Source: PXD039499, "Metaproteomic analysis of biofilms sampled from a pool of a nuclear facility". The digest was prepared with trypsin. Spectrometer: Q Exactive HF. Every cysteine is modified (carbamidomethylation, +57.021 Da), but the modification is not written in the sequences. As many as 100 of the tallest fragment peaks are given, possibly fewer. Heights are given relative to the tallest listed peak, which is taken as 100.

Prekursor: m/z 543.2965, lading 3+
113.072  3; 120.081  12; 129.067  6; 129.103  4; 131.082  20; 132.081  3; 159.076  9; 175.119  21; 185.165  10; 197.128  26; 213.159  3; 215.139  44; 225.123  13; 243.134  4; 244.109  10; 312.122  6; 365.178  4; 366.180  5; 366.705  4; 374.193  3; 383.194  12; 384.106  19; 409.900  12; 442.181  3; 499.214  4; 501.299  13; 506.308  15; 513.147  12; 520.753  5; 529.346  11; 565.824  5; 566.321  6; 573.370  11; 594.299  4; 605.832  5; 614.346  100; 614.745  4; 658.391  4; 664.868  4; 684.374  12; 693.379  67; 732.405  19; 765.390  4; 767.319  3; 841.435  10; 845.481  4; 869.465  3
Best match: EIGTPERIPEFIAR
P(correct): 0.99
Modified residues: none | Calculated monoisotopic mass: 1626.8730 Da | Precursor mass error: -3.2 ppm | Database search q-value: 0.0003 | Precursor neutral mass: 1626.868 Da | Stretches of unproven order: E1-I2, P9-E10, F11-A13
Explained peaks: 120.08 [imm. F]; 131.08 [internal-GT-CO]; 159.08 [internal-GT]; 175.12 [y1]; 215.14 [a2]; 225.12 [b2-H2O]; 243.13 [b2]; 366.71 [y6 2+]; 383.19 [b4-H2O]; 501.30 [y8 2+]; 506.31 [y4]; 565.82 [y9 2+]; 566.32 [y9 2+ M+1]; 605.83 [y10-NH3 2+]; 614.35 [y10 2+]; 664.87 [y11 2+]; 684.37 [y12-H2O 2+]; 693.38 [y12 2+]; 732.41 [y6]; 765.39 [b7-H2O]; 845.48 [y7]